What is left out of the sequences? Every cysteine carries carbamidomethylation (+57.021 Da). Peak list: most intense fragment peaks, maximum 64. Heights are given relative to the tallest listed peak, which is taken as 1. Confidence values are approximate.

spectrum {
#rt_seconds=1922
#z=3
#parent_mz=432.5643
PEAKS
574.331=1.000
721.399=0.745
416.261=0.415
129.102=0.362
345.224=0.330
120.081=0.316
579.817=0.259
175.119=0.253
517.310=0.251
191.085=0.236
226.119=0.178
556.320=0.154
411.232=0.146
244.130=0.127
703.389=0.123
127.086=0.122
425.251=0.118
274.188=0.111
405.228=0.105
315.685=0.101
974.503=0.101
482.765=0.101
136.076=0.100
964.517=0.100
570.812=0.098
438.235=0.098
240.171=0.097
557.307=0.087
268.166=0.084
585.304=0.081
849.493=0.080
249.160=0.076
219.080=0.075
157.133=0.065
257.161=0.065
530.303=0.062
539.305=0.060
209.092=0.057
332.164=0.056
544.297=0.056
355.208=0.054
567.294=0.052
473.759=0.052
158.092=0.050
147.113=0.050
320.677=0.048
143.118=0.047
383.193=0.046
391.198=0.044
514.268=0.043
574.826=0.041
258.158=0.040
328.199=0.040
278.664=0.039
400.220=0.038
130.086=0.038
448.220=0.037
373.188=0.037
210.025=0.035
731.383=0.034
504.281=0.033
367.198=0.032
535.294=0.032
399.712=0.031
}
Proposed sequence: M[Oxidation]AIDKFGTAAVR
P(correct): 99%
PTMs: oxidation on M1
Precursor error: +0.5 ppm
Share of listed intensity explained: 68%
Precursor neutral mass: 1294.671 Da
Annotation: F immonium = 120.081; y(1)-NH3 = 158.092; y(1) = 175.119; a(2) = 191.085; b(2) = 219.080; internal DK = 244.130; y(2)-NH3 = 257.161; b(3)-CH4SO = 268.166; y(2) = 274.188; y(6)-H2O 2+ = 278.664; y(3)-NH3 = 328.199; b(3) = 332.164; y(3) = 345.224; b(4)-CH4SO = 383.193; internal DKF = 391.198; precursor-CH4SO 3+ = 411.232; y(4) = 416.261; y(8) 2+ = 425.251; internal DKFG = 448.220; y(9)-H2O 2+ = 473.759; y(9) 2+ = 482.765; internal IDKF = 504.281; y(5) = 517.310; y(10)-H2O 2+ = 530.303; y(10) 2+ = 539.305; y(6)-H2O = 556.320; y(6)-NH3 = 557.307; y(6) = 574.331; y(11) 2+ = 574.826; y(7)-H2O = 703.389; y(7) = 721.399; y(8) = 849.493; y(9) = 964.517

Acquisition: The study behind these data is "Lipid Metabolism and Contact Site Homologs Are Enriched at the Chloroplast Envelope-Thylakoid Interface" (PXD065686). In terms of species, the sample is from Lathyrus oleraceus. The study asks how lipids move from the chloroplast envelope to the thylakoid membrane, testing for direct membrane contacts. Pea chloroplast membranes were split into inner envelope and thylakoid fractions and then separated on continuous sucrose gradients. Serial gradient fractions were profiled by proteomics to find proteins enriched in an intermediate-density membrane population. Digestion: trypsin. The data come from Orbitrap Eclipse.